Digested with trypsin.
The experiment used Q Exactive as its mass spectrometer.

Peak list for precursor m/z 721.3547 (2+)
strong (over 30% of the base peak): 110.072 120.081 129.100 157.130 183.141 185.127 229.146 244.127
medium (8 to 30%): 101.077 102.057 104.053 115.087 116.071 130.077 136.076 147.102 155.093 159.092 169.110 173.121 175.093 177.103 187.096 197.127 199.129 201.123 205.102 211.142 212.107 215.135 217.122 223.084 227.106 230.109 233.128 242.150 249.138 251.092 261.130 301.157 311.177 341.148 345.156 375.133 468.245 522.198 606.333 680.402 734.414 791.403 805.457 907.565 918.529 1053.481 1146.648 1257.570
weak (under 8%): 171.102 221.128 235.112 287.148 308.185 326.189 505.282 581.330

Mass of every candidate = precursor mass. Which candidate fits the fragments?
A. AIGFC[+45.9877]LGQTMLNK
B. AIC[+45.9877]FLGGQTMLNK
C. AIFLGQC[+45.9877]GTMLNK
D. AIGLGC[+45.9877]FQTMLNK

A, which is AIGFC[+45.9877]LGQTMLNK.

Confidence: confident
Peak identities: 104.053 is Imm-M, 120.081 is Imm-F, 157.130 is a2, 185.127 is b2, 242.150 is b3, 244.127 is y2-NH3, 505.282 is y4, 606.333 is y5, 791.403 is y7, 1053.481 is y9, 1257.570 is y11